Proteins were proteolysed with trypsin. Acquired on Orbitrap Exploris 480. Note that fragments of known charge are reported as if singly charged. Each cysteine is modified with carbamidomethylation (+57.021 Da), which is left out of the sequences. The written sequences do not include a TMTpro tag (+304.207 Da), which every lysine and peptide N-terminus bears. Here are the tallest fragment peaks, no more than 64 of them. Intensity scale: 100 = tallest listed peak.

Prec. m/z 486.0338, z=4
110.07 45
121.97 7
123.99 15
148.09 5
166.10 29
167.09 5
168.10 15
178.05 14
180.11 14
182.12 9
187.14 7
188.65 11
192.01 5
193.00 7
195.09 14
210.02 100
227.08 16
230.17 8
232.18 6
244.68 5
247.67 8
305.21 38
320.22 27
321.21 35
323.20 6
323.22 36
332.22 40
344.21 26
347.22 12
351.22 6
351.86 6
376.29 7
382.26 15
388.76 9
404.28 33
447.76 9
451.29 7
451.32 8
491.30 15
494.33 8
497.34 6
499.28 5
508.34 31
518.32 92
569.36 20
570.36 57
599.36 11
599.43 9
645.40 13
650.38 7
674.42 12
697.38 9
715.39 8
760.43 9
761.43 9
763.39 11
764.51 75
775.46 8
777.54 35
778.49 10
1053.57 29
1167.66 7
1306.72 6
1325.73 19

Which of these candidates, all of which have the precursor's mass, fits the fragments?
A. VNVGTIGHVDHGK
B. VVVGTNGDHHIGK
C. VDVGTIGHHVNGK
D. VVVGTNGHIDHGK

(A)
Matches among the b and y ions: 11 for A, 3 for B, 3 for C and 6 for D.

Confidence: 0.99
Fragment matches: {"imm. H": 110.07, "whole tag": 305.21, "y3^2+": 323.20, "y7^3+": 351.86, "a1": 376.29, "b1": 404.28, "y1": 451.32, "y2": 508.34, "b2": 518.32, "y3": 645.40, "b4": 674.42, "y4": 760.43, "b5": 775.46, "y7": 1053.57, "y10-H2O": 1306.72}